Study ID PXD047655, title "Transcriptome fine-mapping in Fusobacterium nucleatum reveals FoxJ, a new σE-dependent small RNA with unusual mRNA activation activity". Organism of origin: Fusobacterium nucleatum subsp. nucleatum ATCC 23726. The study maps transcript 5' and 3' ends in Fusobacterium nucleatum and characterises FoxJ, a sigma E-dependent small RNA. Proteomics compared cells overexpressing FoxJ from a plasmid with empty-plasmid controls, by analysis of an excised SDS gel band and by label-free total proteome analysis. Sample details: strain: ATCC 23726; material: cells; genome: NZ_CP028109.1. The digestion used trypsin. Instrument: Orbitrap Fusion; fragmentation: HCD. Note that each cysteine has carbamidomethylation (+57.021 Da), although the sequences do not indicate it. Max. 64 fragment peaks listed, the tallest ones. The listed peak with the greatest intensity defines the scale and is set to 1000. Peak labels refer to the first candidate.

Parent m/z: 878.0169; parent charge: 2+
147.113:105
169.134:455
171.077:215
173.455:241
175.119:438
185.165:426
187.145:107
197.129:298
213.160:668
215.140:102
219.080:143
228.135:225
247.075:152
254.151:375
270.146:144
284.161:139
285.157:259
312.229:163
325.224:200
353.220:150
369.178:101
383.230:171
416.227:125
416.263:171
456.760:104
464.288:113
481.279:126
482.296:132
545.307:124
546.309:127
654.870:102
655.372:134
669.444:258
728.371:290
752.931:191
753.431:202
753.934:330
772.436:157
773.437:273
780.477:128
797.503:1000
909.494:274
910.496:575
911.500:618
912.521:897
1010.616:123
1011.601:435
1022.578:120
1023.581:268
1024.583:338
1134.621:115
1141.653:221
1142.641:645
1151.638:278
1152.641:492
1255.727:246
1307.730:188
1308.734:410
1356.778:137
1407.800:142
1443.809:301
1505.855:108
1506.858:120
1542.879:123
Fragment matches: y1 at 175.119; y6 at 669.444; y7 at 797.503; y8 at 912.521; y9 at 1011.601; y10 at 1142.641; y11 at 1255.727; y12 at 1356.778; y13 at 1443.809; y14 at 1542.879; b2 at 213.160; b3 at 312.229; y7-NH3 at 780.477; b5-H2O at 482.296; a2 at 185.165; internal-GPV at 254.151
Candidate sequences:
  LVVSTIMVN(+0.98)QGPVLKR | 0.99
Elemental formula: C78H139N21O22S
Theoretical neutral mass: 1754.0124 Da
Mass error: +3.9 ppm
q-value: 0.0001
Observed mass: 1754.019 Da
Order not shown by the fragments: L1-V2, G11-K15